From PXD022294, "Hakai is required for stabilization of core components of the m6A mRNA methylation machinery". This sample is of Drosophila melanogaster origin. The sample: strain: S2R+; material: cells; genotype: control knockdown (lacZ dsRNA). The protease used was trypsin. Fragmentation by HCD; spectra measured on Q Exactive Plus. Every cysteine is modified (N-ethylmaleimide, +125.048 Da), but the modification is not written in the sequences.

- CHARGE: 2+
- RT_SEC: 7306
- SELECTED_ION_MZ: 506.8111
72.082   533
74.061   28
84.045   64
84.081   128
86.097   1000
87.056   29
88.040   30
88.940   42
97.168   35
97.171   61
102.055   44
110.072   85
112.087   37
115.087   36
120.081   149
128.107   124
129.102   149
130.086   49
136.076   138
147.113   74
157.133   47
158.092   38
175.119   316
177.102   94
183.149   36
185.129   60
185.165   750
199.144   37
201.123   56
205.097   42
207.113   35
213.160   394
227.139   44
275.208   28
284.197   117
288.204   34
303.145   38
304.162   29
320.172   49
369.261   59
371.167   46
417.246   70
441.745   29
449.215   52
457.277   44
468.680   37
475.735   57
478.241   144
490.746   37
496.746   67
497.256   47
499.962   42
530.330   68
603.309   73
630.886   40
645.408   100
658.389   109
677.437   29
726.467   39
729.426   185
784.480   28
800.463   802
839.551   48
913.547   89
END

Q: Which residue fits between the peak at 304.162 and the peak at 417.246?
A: The residue mass of leucine or isoleucine (L/I) is 113.084, which matches the gap of 113.084.

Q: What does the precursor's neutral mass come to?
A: 1011.608 Da, where the mass equals 2 times (m/z − 1.00728).

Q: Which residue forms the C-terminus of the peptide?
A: R, arginine.

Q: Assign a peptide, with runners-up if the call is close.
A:
  VLAAQLLER | 99%

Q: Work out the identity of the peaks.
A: 72.082 [imm(V)] | 84.045 [imm(E-H2O)] | 86.097 [imm(L/I)] | 102.055 [imm(E)] | 112.087 [imm(R-NH3)] | 157.133 [internal LA-CO] | 158.092 [y1-NH3] | 175.119 [y1] | 185.129 [internal LA] | 185.165 [a2] | 213.160 [b2] | 284.197 [b3] | 304.162 [y2] | 417.246 [y3] | 457.277 [y8 2+] | 530.330 [y4] | 658.389 [y5] | 729.426 [y6] | 800.463 [y7] | 913.547 [y8]

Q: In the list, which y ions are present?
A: y1, y2, y3, y4, y5, y6, y7 and y8.

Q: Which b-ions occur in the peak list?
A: b2 and b3.

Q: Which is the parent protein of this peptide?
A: tRNA (32-2'-O)-methyltransferase regulator THADA (THADA, Q9VWB9), residues 714 to 722.